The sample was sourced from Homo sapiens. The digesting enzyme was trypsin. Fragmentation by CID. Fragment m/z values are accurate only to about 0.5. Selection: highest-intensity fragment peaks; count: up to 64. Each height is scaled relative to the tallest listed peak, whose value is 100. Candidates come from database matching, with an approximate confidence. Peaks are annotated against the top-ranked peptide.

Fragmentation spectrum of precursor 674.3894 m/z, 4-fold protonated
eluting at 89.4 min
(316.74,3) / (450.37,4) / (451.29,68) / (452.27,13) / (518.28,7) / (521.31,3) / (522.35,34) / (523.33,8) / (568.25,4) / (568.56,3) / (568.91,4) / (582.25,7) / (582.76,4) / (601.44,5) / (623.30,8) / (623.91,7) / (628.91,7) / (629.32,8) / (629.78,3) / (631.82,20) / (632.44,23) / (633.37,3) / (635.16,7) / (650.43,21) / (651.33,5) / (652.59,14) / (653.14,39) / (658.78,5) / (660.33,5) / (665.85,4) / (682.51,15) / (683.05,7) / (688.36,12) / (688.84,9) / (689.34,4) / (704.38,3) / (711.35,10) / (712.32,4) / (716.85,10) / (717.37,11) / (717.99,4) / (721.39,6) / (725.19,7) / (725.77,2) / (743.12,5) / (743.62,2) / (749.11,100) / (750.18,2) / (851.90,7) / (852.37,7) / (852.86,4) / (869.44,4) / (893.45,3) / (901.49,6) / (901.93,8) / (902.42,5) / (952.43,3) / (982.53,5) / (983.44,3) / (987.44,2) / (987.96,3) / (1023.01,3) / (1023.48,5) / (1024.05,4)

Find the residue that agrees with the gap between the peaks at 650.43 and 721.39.
The gap equals 70.96 and corresponds to alanine (A), which has a residue mass of 71.04.

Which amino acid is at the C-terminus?
Residue: lysine (K).

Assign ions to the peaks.
y1+ 451.29, y2+ 522.35, y3+ 650.43, y4+ 721.39, y6+ 893.45, y11++ 660.33, b3+ 711.35, b9++ 688.36, y10++ or b8++ 631.82, b10++ or y12++ 716.85, y1+ isotope 452.27, y2+ isotope 523.33, y3+ isotope 651.33, b3+ isotope 712.32

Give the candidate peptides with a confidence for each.
1. DK[TMTpro]YPNLQVIGGNVVTAAQAK[TMTpro] (secure)

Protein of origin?
Inosine-5'-monophosphate dehydrogenase 2 (IMPDH2, P12268), residues 292 to 311.

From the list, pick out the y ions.
y1, y2, y3, y4, y6 and y11.

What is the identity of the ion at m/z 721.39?
At m/z 721.39: y4+, corresponding to the last 4 residues (AQAK), charge 1+.

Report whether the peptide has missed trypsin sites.
Missed cleavage count: 1; located after K2.